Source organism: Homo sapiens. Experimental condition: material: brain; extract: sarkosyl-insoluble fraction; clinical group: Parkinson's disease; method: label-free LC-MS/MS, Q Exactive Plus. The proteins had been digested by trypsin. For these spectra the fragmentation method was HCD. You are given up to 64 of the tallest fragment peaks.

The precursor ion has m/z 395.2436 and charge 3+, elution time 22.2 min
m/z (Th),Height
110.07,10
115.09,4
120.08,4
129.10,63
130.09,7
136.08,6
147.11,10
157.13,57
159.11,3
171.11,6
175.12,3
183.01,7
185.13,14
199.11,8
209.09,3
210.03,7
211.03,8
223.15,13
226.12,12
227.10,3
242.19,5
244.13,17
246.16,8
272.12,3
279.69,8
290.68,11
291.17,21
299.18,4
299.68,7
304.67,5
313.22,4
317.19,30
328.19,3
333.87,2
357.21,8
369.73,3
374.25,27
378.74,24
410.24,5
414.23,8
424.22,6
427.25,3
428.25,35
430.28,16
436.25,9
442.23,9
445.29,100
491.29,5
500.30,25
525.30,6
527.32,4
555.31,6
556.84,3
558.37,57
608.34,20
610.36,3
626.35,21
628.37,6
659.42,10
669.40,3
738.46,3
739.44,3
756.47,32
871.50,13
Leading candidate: ALKDPTLAARK (confidence 0.99)
Precursor mass error: +0.4 ppm; Bond coverage: 9 of 10; Protein match: NT-3 growth factor receptor (NTRK3, Q16288); Taxon: Homo sapiens; Neutral mass: 1182.709 Da; Order not fixed by the main ion series: A9-R10
Matched peaks: y1-H2O at 129.10, y1-NH3 at 130.09, y1 at 147.11, a2 at 157.13, internal PT-CO at 171.11, b2 at 185.13, internal PT at 199.11, y4^2+ at 223.15, internal LK at 242.19, internal KD at 244.13, y5^2+ at 279.69, internal AAR at 299.18, b6-H2O^2+ at 304.67, b3 at 313.22, y9^3+ at 333.87, internal LKD at 357.21, y7-H2O^2+ at 369.73, y3 at 374.25, y7^2+ at 378.74, b4-H2O at 410.24, y8-H2O^2+ at 427.25, b4 at 428.25, y8^2+ at 436.25, internal KDPT at 442.23, y4 at 445.29, y9-H2O^2+ at 491.29, y9^2+ at 500.30, b5 at 525.30, y10^2+ at 556.84, y5 at 558.37, b6-H2O at 608.34, b6 at 626.35, y6 at 659.42, y7-H2O at 738.46, y7 at 756.47, y8 at 871.50